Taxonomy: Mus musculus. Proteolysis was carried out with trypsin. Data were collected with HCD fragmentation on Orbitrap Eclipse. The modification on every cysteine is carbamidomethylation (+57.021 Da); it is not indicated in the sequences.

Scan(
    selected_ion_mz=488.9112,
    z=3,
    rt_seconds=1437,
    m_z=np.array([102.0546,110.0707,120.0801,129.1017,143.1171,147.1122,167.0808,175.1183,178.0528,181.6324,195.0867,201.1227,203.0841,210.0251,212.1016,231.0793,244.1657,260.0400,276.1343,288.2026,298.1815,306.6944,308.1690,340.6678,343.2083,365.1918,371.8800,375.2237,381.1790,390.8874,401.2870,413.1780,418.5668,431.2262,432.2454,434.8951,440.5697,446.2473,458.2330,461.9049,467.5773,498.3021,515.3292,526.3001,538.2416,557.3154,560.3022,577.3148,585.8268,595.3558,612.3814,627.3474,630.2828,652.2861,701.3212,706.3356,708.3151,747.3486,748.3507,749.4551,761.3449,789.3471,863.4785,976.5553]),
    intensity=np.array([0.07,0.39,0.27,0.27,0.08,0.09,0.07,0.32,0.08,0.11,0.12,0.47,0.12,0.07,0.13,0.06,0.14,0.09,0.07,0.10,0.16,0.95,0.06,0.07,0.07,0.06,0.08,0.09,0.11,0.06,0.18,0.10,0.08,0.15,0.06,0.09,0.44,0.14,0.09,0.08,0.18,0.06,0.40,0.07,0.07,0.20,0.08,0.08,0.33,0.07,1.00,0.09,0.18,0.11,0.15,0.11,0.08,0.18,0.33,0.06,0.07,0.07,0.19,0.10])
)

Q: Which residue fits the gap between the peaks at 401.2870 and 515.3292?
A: Observed 114.0422, residue mass 114.0429, matched to asparagine (N).

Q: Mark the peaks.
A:
| m/z | ion |
|---|---|
| 612.3814 | y5 |
| 306.6944 | y5^2 |
| 515.3292 | y4 |
| 110.0707 | Imm-H |
| 585.8268 | y10^2 |
| 175.1183 | y1 |
| 557.3154 | y9^2 |
| 863.4785 | y7 |
| 467.5773 | precursor-CH4SO^3 |
| 401.2870 | y3 |
| 298.1815 | y5-NH3^2 |
| 212.1016 | internal PN |
| 195.0867 | internal GH |
| 652.2861 | b6-CH4SO |
| 288.2026 | y2 |
| 375.2237 | y6^2 |
| 577.3148 | y10-NH3^2 |
| 371.8800 | y9^3 |
| 538.2416 | b5-CH4SO |
| 789.3471 | b7-CH4SO |
| 595.3558 | y5-NH3 |
| 390.8874 | y10^3 |
| 498.3021 | y4-NH3 |
| 432.2454 | y7^2 |
| 308.1690 | internal GHL |
| 365.1918 | internal HLN |
| 231.0793 | b2-CH4SO |

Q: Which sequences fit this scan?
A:
1. M(ox)M(ox)GHLNHPNIIR | 99%